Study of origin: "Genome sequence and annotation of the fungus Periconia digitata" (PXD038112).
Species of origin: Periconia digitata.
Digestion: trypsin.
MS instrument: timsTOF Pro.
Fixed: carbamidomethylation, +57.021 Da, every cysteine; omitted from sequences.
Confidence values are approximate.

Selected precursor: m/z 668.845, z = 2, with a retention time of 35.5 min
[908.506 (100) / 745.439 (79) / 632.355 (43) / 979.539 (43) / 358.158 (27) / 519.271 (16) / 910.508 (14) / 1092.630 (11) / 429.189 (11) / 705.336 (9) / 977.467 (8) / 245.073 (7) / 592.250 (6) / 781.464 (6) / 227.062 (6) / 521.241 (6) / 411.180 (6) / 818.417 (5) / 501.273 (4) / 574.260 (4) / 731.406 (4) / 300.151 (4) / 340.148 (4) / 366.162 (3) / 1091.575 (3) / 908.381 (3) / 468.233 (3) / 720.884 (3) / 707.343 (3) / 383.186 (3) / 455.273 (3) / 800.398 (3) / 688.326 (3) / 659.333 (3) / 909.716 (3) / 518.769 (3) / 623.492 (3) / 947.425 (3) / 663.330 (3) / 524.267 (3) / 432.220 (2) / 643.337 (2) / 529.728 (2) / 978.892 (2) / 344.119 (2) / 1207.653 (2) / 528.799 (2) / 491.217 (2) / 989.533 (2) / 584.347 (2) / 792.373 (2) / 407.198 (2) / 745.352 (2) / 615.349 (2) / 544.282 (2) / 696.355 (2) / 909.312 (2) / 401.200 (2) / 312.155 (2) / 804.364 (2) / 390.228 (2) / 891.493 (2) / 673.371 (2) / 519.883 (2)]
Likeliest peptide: EDLAYLLESGVK
Estimated probability: 99%
Share of listed intensity explained: 76%
Bond coverage: 8 of 11
Protein: Carboxypeptidase (PDIGIT_LOCUS6060, A0A9W4UDQ2)
Location: 439-450
Residues the ladder does not order: S9-K12
Assignments:
| m/z | ion |
|---|---|
| 227.06 | b_2-H2O |
| 245.07 | b_2 |
| 300.15 | DLA internal |
| 340.15 | b_3-H2O |
| 358.16 | b_3 |
| 390.23 | y_4 |
| 401.20 | a_4 |
| 411.18 | b_4-H2O |
| 429.19 | b_4 |
| 501.27 | y_5-H2O |
| 519.27 | y_5 |
| 574.26 | b_5-H2O |
| 592.25 | b_5 |
| 632.36 | y_6 |
| 705.34 | b_6 |
| 745.44 | y_7 |
| 800.40 | b_7-H2O |
| 818.42 | b_7 |
| 891.49 | y_8-NH3 |
| 908.51 | y_8 |
| 979.54 | y_9 |
| 1092.63 | y_10 |
| 1207.65 | y_11 |